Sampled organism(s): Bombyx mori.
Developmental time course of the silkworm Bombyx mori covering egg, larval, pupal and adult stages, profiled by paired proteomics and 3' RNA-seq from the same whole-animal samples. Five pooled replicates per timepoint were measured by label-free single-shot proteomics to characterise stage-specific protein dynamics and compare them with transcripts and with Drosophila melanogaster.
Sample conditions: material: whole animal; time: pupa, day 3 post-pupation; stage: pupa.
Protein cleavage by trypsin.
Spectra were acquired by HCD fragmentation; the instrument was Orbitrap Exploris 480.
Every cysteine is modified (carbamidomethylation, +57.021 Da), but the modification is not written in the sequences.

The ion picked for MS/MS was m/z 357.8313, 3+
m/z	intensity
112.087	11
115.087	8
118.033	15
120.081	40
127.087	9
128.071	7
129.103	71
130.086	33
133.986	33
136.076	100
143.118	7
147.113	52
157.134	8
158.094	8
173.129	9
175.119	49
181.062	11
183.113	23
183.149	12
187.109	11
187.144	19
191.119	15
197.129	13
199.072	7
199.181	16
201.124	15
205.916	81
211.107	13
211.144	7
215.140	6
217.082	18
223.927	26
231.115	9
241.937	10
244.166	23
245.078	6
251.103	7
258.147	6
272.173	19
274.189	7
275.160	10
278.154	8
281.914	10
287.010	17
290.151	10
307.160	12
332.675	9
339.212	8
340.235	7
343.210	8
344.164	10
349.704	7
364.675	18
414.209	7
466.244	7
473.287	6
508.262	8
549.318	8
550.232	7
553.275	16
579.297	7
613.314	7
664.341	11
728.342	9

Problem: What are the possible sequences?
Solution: DEVDYM[Oxidation]RK, secure

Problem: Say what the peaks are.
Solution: y1+ (147.113) | y4+ (613.314) | y4++ (307.160) | y5+ (728.342) | y5++ (364.675) | y6++ (414.209) | b2+ (245.078) | y1-H2O+ (129.103) | y1-NH3+ (130.086) | y4-CH4SO+ (549.318) | y4-CH4SO++ (275.160) | y5-CH4SO+ (664.341) | y5-CH4SO++ (332.675) | a2+ (217.082) | imm(R-NH3) (112.087) | imm(Y) (136.076)

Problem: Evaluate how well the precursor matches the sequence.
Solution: m/z calculated: 357.8307. Resulting error: +1.7 ppm.

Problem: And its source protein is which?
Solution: Phosphoribosylaminoimidazole carboxylase (732910, Q1HQ66), residues 163 to 170; number of other genes with the same peptide: 1.

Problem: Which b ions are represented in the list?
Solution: b2.